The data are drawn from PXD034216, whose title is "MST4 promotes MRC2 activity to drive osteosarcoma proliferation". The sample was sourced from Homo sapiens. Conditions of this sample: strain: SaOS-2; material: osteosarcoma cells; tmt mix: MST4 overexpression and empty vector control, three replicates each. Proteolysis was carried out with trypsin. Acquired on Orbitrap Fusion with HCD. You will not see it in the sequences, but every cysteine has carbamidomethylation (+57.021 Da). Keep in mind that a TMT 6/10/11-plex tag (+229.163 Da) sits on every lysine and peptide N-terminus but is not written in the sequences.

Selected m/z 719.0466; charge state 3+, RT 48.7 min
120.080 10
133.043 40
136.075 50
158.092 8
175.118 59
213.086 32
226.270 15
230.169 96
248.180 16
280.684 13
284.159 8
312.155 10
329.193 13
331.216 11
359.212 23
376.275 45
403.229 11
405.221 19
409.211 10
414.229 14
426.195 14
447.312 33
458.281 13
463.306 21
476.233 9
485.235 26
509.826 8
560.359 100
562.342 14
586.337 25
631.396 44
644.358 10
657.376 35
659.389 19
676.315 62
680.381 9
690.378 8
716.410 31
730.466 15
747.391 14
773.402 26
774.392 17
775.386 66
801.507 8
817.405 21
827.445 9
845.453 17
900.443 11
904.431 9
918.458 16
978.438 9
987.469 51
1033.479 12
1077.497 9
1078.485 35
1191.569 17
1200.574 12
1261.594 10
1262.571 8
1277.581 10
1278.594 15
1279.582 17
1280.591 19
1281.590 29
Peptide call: LAGDACTCLYAVAPSK - 0.99
Elemental formula: C88[13C]8H157N21[15N]2O28S2 | Calculated monoisotopic mass: 2154.1219 Da | Mass error: -1.8 ppm | Neutral mass: 2154.118 Da | Stretches of unproven order: L1-D4
Explained peaks: y3 560.36, whole tag 230.17, imm Y 136.08, y1 376.28, y4 631.40, imm C(cam) 133.04, b5 657.38, b8 1078.49, b4 586.34, y2 463.31, b6 817.41, b9 1191.57, b7 918.46, y5 730.47, y3++ 280.68, b7-H2O 900.44, y6 801.51